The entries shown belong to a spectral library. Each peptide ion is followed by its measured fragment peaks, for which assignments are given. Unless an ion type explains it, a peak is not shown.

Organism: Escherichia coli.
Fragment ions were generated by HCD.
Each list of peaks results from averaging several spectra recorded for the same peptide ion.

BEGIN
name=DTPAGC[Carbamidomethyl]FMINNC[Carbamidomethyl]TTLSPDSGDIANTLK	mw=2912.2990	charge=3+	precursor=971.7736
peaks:
{201.123, 63} (internal-LS)
{213.087, 86} (internal-PD)
{215.139, 51} (internal-TL)
{217.082, 41} (b2)
{226.118, 48} (internal-PAG)
{229.093, 77} (internal-NN)
{296.123, 59} (b3-H2O)
{385.170, 43} (b4)
{386.148, 47} (internal-PAGC[Carbamidomethyl])
{389.123, 41} (internal-NNC[Carbamidomethyl])
{472.167, 94} (internal-PDSGD)
{475.287, 100} (y4)
{533.215, 40} (internal-PAGC[Carbamidomethyl]F)
{546.324, 163} (y5)
{565.786, 52} (y11^2+)
{584.212, 55} (b6-H2O)
{602.224, 39} (b6)
{659.406, 126} (y6)
{664.257, 128} (internal-PAGC[Carbamidomethyl]FM)
{831.454, 90} (y8)
{880.331, 95} (b8)
{918.487, 243} (y9)
{975.406, 37} (b9-H2O)
{993.416, 104} (b9)
{1033.513, 160} (y10)
{1113.549, 48} (y11-NH3)
{1130.568, 1000} (y11)
{1217.600, 546} (y12)
{1330.679, 101} (y13)
{1431.731, 54} (y14)
END
P(correct): 0.99

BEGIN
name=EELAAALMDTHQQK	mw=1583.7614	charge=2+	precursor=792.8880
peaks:
{110.072, 345} (immonium H)
{115.087, 113} (internal-AA-CO)
{129.102, 523} (y1-H2O)
{130.087, 249} (y1-NH3)
{143.082, 154} (internal-AA)
{147.113, 393} (y1)
{214.119, 169} (internal-AAA)
{231.098, 457} (a2)
{241.082, 369} (b2-H2O)
{258.145, 144} (y2-NH3)
{259.092, 1000} (b2)
{266.125, 190} (internal-HQ)
{354.167, 489} (b3-H2O)
{372.177, 303} (b3)
{385.216, 216} (y3-H2O)
{386.203, 216} (y3-NH3)
{403.230, 115} (y3)
{425.203, 263} (b4-H2O)
{496.240, 184} (b5-H2O)
{514.249, 108} (b5)
{540.288, 232} (y4)
{641.337, 342} (y5)
{756.365, 225} (y6)
{887.403, 404} (y7)
{1000.488, 374} (y8)
{1071.524, 454} (y9)
{1142.562, 364} (y10)
{1213.600, 284} (y11)
END
P(correct): 0.99